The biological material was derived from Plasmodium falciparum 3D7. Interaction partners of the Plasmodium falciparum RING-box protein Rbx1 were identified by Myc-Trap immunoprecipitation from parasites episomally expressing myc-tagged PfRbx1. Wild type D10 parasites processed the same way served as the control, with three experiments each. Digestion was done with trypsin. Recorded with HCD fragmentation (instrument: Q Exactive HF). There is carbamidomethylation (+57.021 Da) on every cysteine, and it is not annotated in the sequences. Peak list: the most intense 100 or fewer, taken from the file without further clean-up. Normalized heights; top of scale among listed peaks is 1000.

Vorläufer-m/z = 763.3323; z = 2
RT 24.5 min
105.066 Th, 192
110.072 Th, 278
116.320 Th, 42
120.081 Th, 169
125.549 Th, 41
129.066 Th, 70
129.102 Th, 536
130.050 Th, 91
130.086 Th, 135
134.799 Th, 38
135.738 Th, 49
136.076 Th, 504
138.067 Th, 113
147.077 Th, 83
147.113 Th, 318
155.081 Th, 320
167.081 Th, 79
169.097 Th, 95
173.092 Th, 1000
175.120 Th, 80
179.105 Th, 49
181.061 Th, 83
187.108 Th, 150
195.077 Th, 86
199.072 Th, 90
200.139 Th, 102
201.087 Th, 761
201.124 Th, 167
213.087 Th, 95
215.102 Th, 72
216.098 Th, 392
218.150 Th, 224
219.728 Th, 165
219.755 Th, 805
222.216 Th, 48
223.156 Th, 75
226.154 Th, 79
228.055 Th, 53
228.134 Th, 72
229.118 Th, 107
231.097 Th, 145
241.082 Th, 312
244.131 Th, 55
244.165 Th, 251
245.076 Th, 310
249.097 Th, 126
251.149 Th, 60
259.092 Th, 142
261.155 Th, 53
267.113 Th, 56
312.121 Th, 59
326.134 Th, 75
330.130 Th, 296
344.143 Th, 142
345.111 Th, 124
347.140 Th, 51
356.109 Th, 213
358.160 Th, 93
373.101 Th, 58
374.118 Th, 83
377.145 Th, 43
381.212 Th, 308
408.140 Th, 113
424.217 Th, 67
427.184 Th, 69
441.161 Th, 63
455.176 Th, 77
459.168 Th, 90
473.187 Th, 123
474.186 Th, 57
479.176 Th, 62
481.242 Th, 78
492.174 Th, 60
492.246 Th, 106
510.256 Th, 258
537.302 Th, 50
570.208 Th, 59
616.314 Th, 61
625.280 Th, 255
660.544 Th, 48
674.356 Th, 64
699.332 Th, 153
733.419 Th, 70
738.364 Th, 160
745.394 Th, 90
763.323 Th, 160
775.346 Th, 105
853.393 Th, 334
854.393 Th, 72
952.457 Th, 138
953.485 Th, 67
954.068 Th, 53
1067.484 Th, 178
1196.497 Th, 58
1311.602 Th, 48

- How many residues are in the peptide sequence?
  Number of residues: 13.

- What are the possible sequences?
  AEEEDVDIDEYAK (0.99)

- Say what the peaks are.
  * 147.11 = y_1
* 218.15 = y_2
* 381.21 = y_3
* 510.26 = y_4
* 625.28 = y_5
* 738.36 = y_6
* 853.39 = y_7
* 952.46 = y_8
* 1067.48 = y_9
* 201.09 = b_2
* 330.13 = b_3
* 459.17 = b_4
* 129.10 = y_1-H2O
* 130.09 = y_1-NH3
* 200.14 = y_2-H2O
* 201.12 = y_2-NH3
* 492.25 = y_4-H2O
* 312.12 = b_3-H2O
* 441.16 = b_4-H2O
* 173.09 = a_2
* 326.13 = internal-EDV-H2O
* 344.14 = internal-EDV
* 356.11 = internal-EED-H2O
* 358.16 = internal-IDE
* 374.12 = internal-EED
* 408.14 = internal-DEY
* 473.19 = internal-EEDV
* 479.18 = internal-DEYA
* 136.08 = immonium Y
* 474.19 = internal-EEDV 13C
* 854.39 = y_7 13C

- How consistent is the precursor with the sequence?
  Referenced to the computed m/z of 763.3307, the error is +2.2 ppm.

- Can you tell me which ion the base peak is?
  The m/z 173.092 peak is a_2, meaning the first 2 residues (AE), charge 1+, minus CO.